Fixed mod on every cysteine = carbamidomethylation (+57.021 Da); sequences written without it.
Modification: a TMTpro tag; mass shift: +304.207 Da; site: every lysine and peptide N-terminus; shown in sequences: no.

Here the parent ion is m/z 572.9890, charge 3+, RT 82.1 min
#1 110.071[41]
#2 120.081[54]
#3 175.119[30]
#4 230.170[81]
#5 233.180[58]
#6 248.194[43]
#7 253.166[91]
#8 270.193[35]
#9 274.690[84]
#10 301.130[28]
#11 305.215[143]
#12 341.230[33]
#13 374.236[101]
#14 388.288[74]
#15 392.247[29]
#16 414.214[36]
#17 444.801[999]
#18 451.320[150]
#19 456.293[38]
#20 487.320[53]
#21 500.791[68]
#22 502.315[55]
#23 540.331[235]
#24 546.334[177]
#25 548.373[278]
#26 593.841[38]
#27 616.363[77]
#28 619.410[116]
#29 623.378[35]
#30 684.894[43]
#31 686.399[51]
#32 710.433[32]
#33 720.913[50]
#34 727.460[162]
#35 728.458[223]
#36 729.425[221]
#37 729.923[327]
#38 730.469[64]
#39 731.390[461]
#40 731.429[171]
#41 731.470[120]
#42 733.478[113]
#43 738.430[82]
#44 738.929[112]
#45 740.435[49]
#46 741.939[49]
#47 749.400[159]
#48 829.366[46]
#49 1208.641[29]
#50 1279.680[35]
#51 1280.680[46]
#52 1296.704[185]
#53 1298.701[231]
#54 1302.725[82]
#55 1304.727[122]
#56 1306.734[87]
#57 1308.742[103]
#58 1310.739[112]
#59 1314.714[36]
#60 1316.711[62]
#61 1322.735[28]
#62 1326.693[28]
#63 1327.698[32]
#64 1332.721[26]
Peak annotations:
y2²⁺: 274.69
whole tag: 305.22
internal-LRA: 341.23
y5²⁺: 444.80
y1: 451.32
b2-H3PO4: 487.32
b6-H3PO4²⁺: 500.79
y6²⁺: 502.32
parent-H3PO4³⁺: 540.33
y2: 548.37
b3-H3PO4: 616.36
y3: 619.41
y8²⁺: 623.38
b4-H3PO4: 731.39
b4: 829.37
Putative peptide: S[Phospho]LEDLRAPK - very high, 99%
Chemical formula: C60[13C]14H128N15[15N]4O24P
Bonds covered: 6 of 8
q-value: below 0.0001
Organism: Homo sapiens
Order taken from the database: L2-E3, L5-R6

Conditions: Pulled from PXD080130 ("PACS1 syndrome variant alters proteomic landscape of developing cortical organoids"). In terms of species, the sample is from Homo sapiens. Digestion enzyme: trypsin. The spectra come from Orbitrap Fusion Lumos, and fragmentation was by HCD.